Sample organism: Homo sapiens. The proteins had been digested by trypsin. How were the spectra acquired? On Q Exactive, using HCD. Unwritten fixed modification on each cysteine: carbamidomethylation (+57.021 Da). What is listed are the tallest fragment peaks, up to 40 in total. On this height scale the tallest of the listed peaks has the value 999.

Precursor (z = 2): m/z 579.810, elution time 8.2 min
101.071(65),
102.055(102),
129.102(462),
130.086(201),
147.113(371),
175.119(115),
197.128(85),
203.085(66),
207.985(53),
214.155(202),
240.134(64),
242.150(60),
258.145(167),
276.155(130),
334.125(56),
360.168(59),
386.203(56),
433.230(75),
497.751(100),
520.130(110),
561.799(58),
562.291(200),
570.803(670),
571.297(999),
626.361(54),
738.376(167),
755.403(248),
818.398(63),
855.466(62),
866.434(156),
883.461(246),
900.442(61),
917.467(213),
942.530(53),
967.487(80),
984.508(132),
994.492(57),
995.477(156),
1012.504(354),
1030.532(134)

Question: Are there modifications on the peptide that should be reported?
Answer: None.

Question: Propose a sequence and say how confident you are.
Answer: QLVREEQEK
Estimated confidence: near certain

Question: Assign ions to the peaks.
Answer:
101.07  a1
102.06  imm E
129.10  y1-H2O
130.09  y1-NH3
147.11  y1
214.16  a2
242.15  b2
258.15  y2-H2O
276.16  y2
386.20  y3-H2O
433.23  b7-H2O^2
497.75  b8-H2O^2
570.80  parent-H2O^2
571.30  parent-NH3^2
626.36  b5
738.38  b6-NH3
755.40  b6
818.40  y6
855.47  a7
866.43  b7-NH3
883.46  b7
900.44  y7-NH3
917.47  y7
984.51  a8
994.49  b8-H2O
995.48  b8-NH3
1012.50  b8